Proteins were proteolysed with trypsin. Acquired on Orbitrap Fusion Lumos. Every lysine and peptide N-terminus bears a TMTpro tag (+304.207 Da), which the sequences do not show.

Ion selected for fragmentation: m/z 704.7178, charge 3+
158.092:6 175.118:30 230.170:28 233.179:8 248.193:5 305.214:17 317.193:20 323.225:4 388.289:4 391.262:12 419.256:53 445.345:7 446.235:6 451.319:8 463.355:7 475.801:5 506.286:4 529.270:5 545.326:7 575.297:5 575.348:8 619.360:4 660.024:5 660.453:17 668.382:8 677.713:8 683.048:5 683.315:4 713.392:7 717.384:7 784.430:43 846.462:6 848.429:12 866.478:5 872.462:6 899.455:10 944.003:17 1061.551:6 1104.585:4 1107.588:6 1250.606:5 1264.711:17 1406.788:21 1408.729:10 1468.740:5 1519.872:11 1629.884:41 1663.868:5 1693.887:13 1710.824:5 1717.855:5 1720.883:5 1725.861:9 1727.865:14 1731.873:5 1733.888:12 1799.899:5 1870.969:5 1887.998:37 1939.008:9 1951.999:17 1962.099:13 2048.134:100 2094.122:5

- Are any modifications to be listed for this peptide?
  Yes. Modification(s): oxidation on M10.

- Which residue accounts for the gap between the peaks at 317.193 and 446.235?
  A residue mass of 129.043, that of glutamate (E), matches the observed gap of 129.042.

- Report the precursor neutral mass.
  A neutral mass of 2111.132 Da follows from (m/z − 1.00728) × 3.

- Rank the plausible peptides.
  NPSNKDAALM(ox)EAAR - 0.99

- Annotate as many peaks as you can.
  m/z 175.118: y(1)
m/z 317.193: y(3)
m/z 446.235: y(4)
m/z 848.429: y(8)
m/z 1693.887: y(13)
m/z 419.256: b(1)
m/z 717.384: b(4)
m/z 575.348: b(5)(2+)
m/z 1264.711: b(6)
m/z 668.382: b(7)(2+)
m/z 1406.788: b(8)
m/z 1519.872: b(9)
m/z 158.092: y(1)-NH3
m/z 529.270: y(5)-CH4SO
m/z 713.392: y(7)-CH4SO
m/z 784.430: y(8)-CH4SO
m/z 899.455: y(9)-CH4SO
m/z 1629.884: y(13)-CH4SO
m/z 391.262: a(1)
m/z 846.462: internal PSNKD
m/z 305.214: intact tag